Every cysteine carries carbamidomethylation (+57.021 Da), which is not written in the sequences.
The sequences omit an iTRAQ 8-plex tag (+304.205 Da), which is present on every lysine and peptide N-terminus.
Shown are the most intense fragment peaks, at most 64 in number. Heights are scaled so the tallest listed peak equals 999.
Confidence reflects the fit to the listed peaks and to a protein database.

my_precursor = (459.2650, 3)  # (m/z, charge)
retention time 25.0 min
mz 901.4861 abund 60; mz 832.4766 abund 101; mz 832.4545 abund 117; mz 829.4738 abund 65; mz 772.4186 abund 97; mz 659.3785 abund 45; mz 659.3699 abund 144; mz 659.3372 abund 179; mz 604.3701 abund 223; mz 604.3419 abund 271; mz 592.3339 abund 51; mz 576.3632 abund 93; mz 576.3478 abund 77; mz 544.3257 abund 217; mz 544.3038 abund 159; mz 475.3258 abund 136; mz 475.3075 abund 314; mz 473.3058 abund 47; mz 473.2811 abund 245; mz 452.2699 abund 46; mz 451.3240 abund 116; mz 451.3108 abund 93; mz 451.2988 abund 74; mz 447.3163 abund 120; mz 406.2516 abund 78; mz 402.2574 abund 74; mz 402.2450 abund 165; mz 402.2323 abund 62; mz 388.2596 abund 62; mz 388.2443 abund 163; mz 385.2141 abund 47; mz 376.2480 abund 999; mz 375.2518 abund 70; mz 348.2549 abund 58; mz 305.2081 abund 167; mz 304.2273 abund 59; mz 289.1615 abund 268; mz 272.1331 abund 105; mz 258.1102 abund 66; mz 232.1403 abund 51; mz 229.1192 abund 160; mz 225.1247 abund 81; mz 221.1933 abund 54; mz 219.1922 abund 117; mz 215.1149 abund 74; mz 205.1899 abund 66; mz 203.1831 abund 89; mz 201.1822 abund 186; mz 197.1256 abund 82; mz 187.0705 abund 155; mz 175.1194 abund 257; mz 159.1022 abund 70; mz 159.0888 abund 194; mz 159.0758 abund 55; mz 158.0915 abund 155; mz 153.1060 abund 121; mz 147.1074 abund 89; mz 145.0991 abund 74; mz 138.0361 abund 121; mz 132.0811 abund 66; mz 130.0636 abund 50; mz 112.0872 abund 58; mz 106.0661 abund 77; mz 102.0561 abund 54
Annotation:
175.1194,y1 +R
232.1403,y2 +G
289.1615,y3 +G
402.2450,y4 +L
473.2811,y5 +A
544.3257,y6 +A
659.3372,y7 +D
772.4186,y8 +L
901.4861,y9 +E
376.2480,b1 +A
475.3258,b2 +V
604.3701,b3 +E
832.4766,b5 +LD
158.0915,y1-NH3
215.1149,y2-NH3
272.1331,y3-NH3
385.2141,y4-NH3
348.2549,a1
447.3163,a2
576.3632,a3
159.0758,internal DA-CO
187.0705,internal DA
229.1192,internal VE
258.1102,internal DAA
102.0561,immonium E
112.0872,immonium R-NH3
305.2081,intact tag
Putative peptide: AVELDAALGGR
P(correct): 0.99
Also possible: none
Modified residues: only the fixed ones; Molecular formula: C52[13C]7H102N17[15N]O19; Theoretical neutral mass: 1374.7774 Da; Precursor mass error: -3.1 ppm; Intensity explained: 54%; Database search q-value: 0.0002

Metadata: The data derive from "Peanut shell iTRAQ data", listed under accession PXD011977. The analysed material came from Arachis hypogaea. Experimental condition: run type: fraction series; material: shell; extract: high-pH reversed-phase peptide fraction; itraq channels: mixed treatment conditions. Proteolytic enzyme: trypsin. Mass spectrometer: TripleTOF 5600.